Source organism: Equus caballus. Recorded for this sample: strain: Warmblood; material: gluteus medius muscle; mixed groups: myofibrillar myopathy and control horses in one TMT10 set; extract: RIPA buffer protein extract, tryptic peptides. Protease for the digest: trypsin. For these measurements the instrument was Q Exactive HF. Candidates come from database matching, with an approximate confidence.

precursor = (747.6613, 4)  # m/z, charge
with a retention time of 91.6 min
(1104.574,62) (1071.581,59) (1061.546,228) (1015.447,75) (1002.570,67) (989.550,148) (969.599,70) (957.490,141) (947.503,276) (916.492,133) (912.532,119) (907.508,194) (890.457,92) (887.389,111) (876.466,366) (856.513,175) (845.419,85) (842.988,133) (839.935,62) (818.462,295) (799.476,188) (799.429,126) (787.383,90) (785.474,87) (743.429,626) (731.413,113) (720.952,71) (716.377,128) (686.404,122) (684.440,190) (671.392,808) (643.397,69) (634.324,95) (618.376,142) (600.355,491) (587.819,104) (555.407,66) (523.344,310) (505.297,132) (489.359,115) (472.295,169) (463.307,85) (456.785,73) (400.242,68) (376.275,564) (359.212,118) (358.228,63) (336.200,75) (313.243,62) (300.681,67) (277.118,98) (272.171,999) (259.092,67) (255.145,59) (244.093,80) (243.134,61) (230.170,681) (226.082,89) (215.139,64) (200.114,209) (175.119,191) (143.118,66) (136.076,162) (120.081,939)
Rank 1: (+229.16)-ELQAFENLEDENK(+229.16)LIGYFK(+229.16)
Probability: 0.99
Modifications: a TMT 6/10/11-plex tag on the N-terminus, a TMT 6/10/11-plex tag on K13 and a TMT 6/10/11-plex tag on K19
Formula: C129[13C]12H218N27[15N]3O40
Mass error: -3.3 ppm
Matched intensity: 59%
Protein: Calsequestrin (CASQ1, A0A9L0SWM0)
Position in protein: 169-187
Interpreted peaks: {"y1": 376.275, "y2": 523.344, "y3": 686.404, "y4": 743.429, "y5": 856.513, "y6": 969.599, "y8^2": 720.952, "y9^2": 785.474, "y10^2": 842.988, "y11^2": 907.508, "b1": 359.212, "b2": 472.295, "b3": 600.355, "b4": 671.392, "b5": 818.462, "b6": 947.503, "b7": 1061.546, "a4": 643.397, "internal LE-28": 215.139, "internal EN-18": 226.082, "internal LE": 243.134, "internal EN": 244.093, "internal FE": 277.118, "internal DENK(+229.16)": 716.377, "Imm-F": 120.081, "Imm-Y": 136.076, "intact tag": 230.170}